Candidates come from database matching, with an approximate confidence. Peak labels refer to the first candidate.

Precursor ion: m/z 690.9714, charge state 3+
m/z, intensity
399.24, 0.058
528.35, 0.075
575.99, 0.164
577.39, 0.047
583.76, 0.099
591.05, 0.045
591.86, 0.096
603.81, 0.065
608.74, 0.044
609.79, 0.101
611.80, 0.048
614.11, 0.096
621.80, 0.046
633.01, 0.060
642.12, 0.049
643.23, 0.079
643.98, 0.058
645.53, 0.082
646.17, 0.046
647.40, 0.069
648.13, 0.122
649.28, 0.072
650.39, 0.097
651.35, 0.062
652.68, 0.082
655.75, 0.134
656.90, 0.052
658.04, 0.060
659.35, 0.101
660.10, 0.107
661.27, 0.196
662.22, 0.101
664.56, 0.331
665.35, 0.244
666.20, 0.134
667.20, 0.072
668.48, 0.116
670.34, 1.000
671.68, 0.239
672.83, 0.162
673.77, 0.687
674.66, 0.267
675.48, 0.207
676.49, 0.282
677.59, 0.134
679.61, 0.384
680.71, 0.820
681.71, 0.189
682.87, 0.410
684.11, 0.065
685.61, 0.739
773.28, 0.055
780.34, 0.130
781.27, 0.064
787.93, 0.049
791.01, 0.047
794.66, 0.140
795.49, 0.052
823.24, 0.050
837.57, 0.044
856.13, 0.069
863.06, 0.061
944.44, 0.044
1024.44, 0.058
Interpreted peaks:
- 399.24: y3
- 528.35: y4
- 780.34: y6
- 664.56: y11²⁺
- 794.66: y13²⁺
- 863.06: y14²⁺
- 575.99: y14³⁺
- 781.27: y6 13C
Interpretation: MTNHC[+57.0215]VFSANEDHETIR[+10.0083]
Certainty: 0.99
Other contenders: none
Modified residues: carbamidomethylation on C5 and a heavy SILAC label on R17; Chemical formula: C78[13C]6H129N23[15N]4O30S2; Calculated monoisotopic mass: 2069.8923 Da; Precursor error: +0.0 ppm; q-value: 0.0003; From protein: eIF5-mimic protein 1 (BZW2, Q9Y6E2); Residues: 93-109; Taxon: Homo sapiens; Precursor neutral mass: 2069.892 Da; Stretches of unproven order: M1-N3, C5-V6, F7-E11, D12-H13, T15-R17

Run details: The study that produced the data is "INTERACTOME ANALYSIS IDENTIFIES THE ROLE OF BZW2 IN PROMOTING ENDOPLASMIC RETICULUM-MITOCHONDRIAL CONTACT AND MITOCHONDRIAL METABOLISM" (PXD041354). This sample is of Homo sapiens origin. The enzyme used for digestion was trypsin. Precursors were fragmented using CID; instrument: Orbitrap Fusion. Fragment masses are of low resolution, good to about 0.5 m/z.